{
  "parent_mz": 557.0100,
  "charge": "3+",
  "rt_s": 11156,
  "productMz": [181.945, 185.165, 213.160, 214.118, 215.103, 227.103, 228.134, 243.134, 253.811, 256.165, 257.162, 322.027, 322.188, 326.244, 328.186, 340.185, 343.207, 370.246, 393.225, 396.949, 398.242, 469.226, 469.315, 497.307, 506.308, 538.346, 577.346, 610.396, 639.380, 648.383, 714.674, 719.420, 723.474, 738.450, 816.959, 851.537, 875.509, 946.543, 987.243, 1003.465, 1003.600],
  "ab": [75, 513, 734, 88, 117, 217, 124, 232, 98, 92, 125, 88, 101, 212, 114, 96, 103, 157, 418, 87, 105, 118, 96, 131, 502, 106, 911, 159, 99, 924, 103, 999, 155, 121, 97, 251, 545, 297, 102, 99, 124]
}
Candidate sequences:
1. VLILGGGIAGVAAAIAFR (very high, 99%)
Monoisotopic mass: 1668.0087 Da
Precursor mass error: -0.3 ppm
Intensity explained: 71%
Backbone bonds with an ion: 12 of 17
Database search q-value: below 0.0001
Protein match: Sulfide-quinone reductase (CT1087, Q8KDG3)
Residues: 4-21
Measured neutral mass: 1668.008 Da
Order taken from the database: V1-L2, L4-G7, F17-R18
Peak identities:
y2: 322.188
y3: 393.225
y4: 506.308
y5: 577.346
y6: 648.383
y7: 719.420
y9: 875.509
y10: 946.543
b2: 213.160
b3: 326.244
b7: 610.396
b8: 723.474
b10: 851.537
a2: 185.165
internal AAA: 214.118
internal LGG: 228.134
internal AAI: 256.165

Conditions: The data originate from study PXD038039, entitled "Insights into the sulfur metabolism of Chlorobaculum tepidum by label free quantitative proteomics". Derived from Chlorobaculum tepidum TLS. Digestion was done with trypsin. Tandem mass spectra were obtained by HCD.